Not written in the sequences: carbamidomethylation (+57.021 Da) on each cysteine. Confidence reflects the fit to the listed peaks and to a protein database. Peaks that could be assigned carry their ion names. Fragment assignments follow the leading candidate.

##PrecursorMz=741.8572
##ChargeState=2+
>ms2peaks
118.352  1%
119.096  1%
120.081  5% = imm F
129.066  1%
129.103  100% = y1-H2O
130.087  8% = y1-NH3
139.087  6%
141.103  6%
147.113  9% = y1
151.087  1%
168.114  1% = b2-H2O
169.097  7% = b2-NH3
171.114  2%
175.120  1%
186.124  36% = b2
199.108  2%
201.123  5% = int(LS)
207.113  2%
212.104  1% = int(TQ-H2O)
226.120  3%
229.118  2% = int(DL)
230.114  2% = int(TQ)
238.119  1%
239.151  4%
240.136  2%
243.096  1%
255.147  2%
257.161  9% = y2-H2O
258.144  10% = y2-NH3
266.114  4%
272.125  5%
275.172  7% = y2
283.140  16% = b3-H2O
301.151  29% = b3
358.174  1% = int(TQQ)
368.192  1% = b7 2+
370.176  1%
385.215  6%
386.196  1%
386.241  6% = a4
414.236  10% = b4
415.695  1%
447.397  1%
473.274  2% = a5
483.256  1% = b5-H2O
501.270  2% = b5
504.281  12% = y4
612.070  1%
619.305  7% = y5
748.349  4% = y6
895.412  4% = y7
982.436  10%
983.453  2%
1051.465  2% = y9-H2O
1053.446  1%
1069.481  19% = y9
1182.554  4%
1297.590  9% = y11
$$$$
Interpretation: GKDLSSFEDTQQK (99%)
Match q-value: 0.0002; Protein's organism: Sordaria macrospora; Order taken from the database: G1-K2, T10-Q11

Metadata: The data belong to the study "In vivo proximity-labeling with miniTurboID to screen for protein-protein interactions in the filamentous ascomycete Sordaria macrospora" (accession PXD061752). Sample origin: Sordaria macrospora. Sample conditions: material: mycelium, biotin affinity-enriched proteins; medium: Biomalt maize medium. The proteins had been digested by trypsin. These spectra were measured on Q Exactive HF. Fragment m/z values are singly charged equivalents where a charge could be assigned, and as recorded otherwise.